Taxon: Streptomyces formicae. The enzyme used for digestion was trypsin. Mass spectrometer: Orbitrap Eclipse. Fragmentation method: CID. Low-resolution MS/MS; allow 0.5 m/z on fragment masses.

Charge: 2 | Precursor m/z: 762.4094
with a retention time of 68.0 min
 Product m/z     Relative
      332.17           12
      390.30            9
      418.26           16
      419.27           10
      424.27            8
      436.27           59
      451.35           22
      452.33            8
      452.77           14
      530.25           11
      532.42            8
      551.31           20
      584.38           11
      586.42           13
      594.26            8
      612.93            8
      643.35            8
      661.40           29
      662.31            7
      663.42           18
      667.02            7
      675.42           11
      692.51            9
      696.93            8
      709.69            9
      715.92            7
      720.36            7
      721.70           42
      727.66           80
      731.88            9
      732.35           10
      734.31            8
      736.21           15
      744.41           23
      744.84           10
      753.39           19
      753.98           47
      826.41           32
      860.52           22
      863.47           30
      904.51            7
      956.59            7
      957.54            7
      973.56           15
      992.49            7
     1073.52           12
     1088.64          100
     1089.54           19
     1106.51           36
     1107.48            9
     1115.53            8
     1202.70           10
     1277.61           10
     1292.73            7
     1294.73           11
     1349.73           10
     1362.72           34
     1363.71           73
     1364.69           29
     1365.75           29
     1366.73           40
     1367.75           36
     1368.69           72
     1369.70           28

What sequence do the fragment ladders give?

Precursor at m/z 762.4094 and 2+, hence neutral mass 1522.804 Da.

Beginning at water plus a proton (19.018), read the y ions from the C-terminus:
y 436.27: +417.25 = an unresolved gap
y 551.31: +115.04 = D
y 863.47: +312.16 = a gap consistent with R + R
y 992.49: +129.02 = E
y 1106.51: +114.02 = N
The whole peptide (MH+) lies 417.30 above the last y ion, matching L/I with the terminal +304.21

Reading the b ions from the N-terminus, with a proton (1.007) as the start:
b2 532.42: +531.41 = a gap that could be A + R, or L/I + N, or Q + V, after taking off the terminal +304.21
b3 661.40: +128.98 = E
b4 732.35: +70.95 = A
b5 860.52: +128.17 = Q
b6 973.56: +113.04 = L/I
b7 1088.64: +115.08 = D
b8 1202.70: +114.06 = N
b9 1349.73: +147.03 = F
Step from the last b ion to MH+ less water: 156.07 = R

Record: peptide (+304.21)-LNEAQLDNFR, matched; mass 1522.806 Da, calculated. Telling L from I takes more than these masses.

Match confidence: 0.99
Peak labels: y3 436.27, y4 551.31, y7 863.47, y8 992.49, y9 1106.51, b2 532.42, b3 661.40, b4 732.35, b5 860.52, b6 973.56, b7 1088.64, b8 1202.70, b9 1349.73, b3-18 643.35, b6-17 956.59, a1 390.30, b1 or y3-18 418.26, parent-18^2 753.39, b3 13C 662.31, y9 13C 1107.48